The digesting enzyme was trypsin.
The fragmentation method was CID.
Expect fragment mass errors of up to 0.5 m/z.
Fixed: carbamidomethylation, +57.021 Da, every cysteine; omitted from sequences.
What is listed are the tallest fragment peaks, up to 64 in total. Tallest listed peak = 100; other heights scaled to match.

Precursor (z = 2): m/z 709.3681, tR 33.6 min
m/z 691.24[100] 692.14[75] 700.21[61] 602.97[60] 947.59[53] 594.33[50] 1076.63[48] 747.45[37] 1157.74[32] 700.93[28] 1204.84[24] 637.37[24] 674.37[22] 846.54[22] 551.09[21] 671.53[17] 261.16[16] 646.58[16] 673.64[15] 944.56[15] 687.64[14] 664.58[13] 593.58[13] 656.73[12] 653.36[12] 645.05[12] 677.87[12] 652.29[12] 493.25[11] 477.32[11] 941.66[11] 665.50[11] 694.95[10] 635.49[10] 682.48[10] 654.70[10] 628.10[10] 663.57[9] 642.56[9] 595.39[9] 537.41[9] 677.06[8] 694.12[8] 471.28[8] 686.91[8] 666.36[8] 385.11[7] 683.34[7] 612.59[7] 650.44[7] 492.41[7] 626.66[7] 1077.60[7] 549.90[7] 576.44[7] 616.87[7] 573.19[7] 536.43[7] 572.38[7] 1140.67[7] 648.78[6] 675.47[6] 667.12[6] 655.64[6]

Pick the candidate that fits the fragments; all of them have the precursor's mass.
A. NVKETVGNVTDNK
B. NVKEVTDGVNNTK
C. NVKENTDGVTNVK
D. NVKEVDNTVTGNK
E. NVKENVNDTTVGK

A, i.e. NVKETVGNVTDNK.

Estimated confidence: confident, 99%
Peak identities: 700.21: prec-H2O++; 602.97: y11++; 947.59: y9+; 1076.63: y10+; 747.45: y7+; 1157.74: b11+; 1204.84: y11+; 846.54: y8+; 671.53: b6+; 261.16: y2+; 653.36: b6-H2O+; 477.32: y4+; 941.66: b9+; 471.28: b4+; 1077.60: y10+ 13C; 576.44: y5+; 572.38: b5+; 1140.67: b11-NH3+